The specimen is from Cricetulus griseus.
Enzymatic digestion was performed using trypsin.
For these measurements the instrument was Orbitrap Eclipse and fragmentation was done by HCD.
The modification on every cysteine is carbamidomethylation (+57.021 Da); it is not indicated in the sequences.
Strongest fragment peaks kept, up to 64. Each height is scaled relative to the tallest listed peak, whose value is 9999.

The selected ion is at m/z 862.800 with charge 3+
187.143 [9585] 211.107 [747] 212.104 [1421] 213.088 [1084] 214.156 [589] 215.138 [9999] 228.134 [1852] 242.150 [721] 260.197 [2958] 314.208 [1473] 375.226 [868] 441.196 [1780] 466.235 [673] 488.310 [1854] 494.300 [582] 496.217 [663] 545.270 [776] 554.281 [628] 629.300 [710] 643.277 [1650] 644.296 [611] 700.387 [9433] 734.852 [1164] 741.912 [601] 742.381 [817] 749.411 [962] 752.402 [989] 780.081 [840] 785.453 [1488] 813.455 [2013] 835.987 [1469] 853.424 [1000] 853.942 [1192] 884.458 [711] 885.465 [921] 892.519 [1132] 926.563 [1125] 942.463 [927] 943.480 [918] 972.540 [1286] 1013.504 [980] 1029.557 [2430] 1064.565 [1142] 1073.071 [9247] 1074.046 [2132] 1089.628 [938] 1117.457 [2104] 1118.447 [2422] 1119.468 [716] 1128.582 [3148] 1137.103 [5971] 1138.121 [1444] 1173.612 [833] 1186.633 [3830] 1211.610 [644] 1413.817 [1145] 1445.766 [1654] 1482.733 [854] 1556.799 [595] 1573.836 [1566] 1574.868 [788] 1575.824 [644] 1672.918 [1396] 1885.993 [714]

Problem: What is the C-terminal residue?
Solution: Lysine, K.

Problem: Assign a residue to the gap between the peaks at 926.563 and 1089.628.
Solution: Delta = 163.065; match: tyrosine (Y) (residue mass 163.063).

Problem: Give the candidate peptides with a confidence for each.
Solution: {"TLVQSNCLTRPNIYLIPDIDLK": "high, 99%"}

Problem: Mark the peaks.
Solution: a2 (187.143) | int(PN) (212.104) | int(PD) (213.088) | b2 (215.138) | int(VQ) (228.134) | y2 (260.197) | b3 (314.208) | y3 (375.226) | int(PDID) (441.196) | y4 (488.310) | int(PDIDL) (554.281) | y6 (700.387) | y13 2+ (785.453) | y14 2+ (835.987) | y15 2+ (892.519) | y8 (926.563) | y16 2+ (972.540) | y17 2+ (1029.557) | y18-NH3 2+ (1064.565) | y18 2+ (1073.071) | y9 (1089.628) | y19-NH3 2+ (1128.582) | y19 2+ (1137.103) | b10 (1173.612) | y20 2+ (1186.633) | y12 (1413.817)
Another precursor seems to contribute: GSVHDFPDFDPNQDAEALYTAM(ox)K (3+), giving y4 (466.235) | b5 (496.217) | y5 (629.300) | y6 (742.381) | y8 (942.463) | y9 (1013.504) | b10 (1117.457)